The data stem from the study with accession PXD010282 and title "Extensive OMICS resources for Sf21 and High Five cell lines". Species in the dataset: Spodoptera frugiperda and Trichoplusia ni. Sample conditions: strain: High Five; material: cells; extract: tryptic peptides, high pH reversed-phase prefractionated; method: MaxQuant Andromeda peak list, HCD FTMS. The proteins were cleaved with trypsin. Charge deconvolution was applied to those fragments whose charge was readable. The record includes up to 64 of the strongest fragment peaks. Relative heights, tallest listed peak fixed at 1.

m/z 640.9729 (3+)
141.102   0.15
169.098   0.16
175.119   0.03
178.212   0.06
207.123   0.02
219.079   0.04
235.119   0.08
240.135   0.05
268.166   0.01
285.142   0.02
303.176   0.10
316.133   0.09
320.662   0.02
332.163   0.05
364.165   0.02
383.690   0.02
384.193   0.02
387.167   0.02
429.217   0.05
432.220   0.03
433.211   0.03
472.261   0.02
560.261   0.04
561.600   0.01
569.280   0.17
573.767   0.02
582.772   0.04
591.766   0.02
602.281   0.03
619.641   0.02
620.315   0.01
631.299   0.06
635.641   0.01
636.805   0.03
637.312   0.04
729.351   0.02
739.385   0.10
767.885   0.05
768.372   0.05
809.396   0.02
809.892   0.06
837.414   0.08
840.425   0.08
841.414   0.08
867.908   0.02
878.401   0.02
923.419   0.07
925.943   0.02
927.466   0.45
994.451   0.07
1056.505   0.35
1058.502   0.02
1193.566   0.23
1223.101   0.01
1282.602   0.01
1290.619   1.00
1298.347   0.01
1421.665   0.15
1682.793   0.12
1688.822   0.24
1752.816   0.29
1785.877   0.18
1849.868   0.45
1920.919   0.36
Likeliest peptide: APAM[Oxidation]LMPHESTVAHEQR (near certain, 99%)
Modified residues: oxidation on M4
Calculated mass: 1919.8982 Da
Precursor error: -0.7 ppm
Explained intensity: 88%
Bonds covered: 16 of 16
Neutral mass: 1919.897 Da
Assignments:
141.102   0.15 "a2"
169.098   0.16 "b2"
175.119   0.03 "y1"
178.212   0.06 "none"
207.123   0.02 "internal PH-CO"
219.079   0.04 "internal AM[Oxidation]"
235.119   0.08 "internal PH"
240.135   0.05 "b3"
268.166   0.01 "none"
285.142   0.02 "y4(2+)"
303.176   0.10 "y2"
316.133   0.09 "internal PAM[Oxidation]"
320.662   0.02 "y5(2+)"
332.163   0.05 "internal AM[Oxidation]L"
364.165   0.02 "none"
383.690   0.02 "none"
384.193   0.02 "none"
387.167   0.02 "b4"
429.217   0.05 "internal PAM[Oxidation]L"
432.220   0.03 "y3"
433.211   0.03 "b8(2+)"
472.261   0.02 "none"
560.261   0.04 "internal PAM[Oxidation]LM"
561.600   0.01 "none"
569.280   0.17 "y4"
573.767   0.02 "none"
582.772   0.04 "b11-H2O(2+)"
591.766   0.02 "b11(2+)"
602.281   0.03 "none"
619.641   0.02 "p-CH4SO(3+)"
620.315   0.01 "none"
631.299   0.06 "b6"
635.641   0.01 "none"
636.805   0.03 "y11-H2O(2+)"
637.312   0.04 "none"
729.351   0.02 "none"
739.385   0.10 "y6"
767.885   0.05 "y13(2+)"
768.372   0.05 "none"
809.396   0.02 "none"
809.892   0.06 "none"
837.414   0.08 "none"
840.425   0.08 "y7"
841.414   0.08 "none"
867.908   0.02 "y15-H2O(2+)"
878.401   0.02 "none"
923.419   0.07 "none"
925.943   0.02 "none"
927.466   0.45 "y8"
994.451   0.07 "b9"
1056.505   0.35 "y9"
1058.502   0.02 "none"
1193.566   0.23 "y10"
1223.101   0.01 "none"
1282.602   0.01 "none"
1290.619   1.00 "y11"
1298.347   0.01 "none"
1421.665   0.15 "y12"
1682.793   0.12 "b16-CH4SO"
1688.822   0.24 "y15-CH4SO"
1752.816   0.29 "y15"
1785.877   0.18 "y16-CH4SO"
1849.868   0.45 "y16"
1920.919   0.36 "p"